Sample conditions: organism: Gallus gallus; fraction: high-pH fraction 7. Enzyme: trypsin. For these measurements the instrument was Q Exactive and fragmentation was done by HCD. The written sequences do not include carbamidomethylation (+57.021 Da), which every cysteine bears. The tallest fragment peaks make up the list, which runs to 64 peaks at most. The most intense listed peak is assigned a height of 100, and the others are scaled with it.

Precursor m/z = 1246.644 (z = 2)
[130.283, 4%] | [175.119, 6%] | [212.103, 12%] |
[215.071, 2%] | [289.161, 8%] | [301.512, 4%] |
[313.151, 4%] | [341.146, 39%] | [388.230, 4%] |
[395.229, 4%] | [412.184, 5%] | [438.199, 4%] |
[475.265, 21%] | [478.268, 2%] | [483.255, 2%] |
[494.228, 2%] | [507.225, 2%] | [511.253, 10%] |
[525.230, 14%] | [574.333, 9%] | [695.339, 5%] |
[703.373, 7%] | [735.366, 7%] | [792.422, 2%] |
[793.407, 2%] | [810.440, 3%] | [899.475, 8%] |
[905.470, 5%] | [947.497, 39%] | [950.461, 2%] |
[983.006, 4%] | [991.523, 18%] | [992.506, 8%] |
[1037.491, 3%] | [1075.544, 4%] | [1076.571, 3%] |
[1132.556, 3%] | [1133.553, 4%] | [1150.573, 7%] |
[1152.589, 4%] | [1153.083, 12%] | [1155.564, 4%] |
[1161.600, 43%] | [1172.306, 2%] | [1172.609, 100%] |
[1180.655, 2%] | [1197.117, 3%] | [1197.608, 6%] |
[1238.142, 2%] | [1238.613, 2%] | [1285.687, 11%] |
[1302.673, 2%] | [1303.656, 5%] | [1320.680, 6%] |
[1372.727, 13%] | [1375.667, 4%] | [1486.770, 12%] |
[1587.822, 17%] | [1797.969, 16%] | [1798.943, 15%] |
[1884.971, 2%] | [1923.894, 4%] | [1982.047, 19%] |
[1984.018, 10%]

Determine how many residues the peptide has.
It contains 23 residues.

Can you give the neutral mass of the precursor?
Taking the proton mass 1.00728 off the m/z and then multiplying by 2 gives 2491.273 Da.

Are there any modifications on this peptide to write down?
No.

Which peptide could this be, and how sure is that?
1. VAPNEPSPITNSLPQPFEVSVNR: very high, 99%

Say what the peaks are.
- y1, 175.119
- PN internal, 212.103
- y2, 289.161
- PNE internal, 341.146
- y3, 388.230
- PSPI internal, 395.229
- APNE internal, 412.184
- PNEP internal, 438.199
- y4, 475.265
- a5, 483.255
- b5-NH3, 494.228
- b5, 511.253
- PNEPS internal, 525.230
- y5, 574.333
- b7, 695.339
- y6, 703.373
- y13-NH3²⁺, 735.366
- y16²⁺, 899.475
- b9, 905.470
- y8, 947.497
- y18-NH3²⁺, 983.006
- y18²⁺, 991.523
- y9, 1075.544
- y21-H2O²⁺, 1152.589
- y21-NH3²⁺, 1153.083
- y10-NH3, 1155.564
- y21²⁺, 1161.600
- y10, 1172.609
- y22²⁺, 1197.117
- precursor-NH3²⁺, 1238.142
- y11, 1285.687
- b13-H2O, 1302.673
- b13-NH3, 1303.656
- b13, 1320.680
- y12, 1372.727
- y13, 1486.770
- y14, 1587.822
- y16, 1797.969
- y17, 1884.971
- y18, 1982.047